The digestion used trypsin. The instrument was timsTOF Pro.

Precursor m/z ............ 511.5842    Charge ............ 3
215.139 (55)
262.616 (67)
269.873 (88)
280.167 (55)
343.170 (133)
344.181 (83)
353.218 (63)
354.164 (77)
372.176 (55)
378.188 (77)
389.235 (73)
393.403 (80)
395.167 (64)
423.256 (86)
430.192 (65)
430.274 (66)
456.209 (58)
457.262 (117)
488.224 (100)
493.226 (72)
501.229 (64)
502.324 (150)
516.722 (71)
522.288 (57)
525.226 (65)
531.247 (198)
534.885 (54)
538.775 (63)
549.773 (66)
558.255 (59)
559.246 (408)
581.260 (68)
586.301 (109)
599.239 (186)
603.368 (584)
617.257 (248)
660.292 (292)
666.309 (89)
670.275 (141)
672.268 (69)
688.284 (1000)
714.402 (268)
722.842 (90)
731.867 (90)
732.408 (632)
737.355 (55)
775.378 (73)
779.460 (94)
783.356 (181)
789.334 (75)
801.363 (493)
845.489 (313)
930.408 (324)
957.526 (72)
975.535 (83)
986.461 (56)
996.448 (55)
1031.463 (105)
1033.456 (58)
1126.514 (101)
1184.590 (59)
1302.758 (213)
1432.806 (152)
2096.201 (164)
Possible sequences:
* ADRSEELETLLEK: 90%
PTMs: none
Monoisotopic mass: 1531.7730 Da
Error: -27.5 ppm
Bonds covered: 7 of 12
Observed mass: 1531.731 Da
Identified fragments:
688.284	b6+
732.408	y6+
603.368	y5+
801.363	b7+
559.246	b5+
930.408	b8+
845.489	y7+
660.292	a6+
714.402	y6-H2O+
531.247	a5+
783.356	b7-H2O+
502.324	y4+
670.275	b6-H2O+
343.170	b3+
457.262	int(LETL)
1031.463	b9+
1126.514	b10-H2O+
423.256	y7++
344.181	int(LET)
354.164	int(EEL-H2O)
389.235	y3+
957.526	y8-NH3+
372.176	int(EEL)
215.139	int(TL)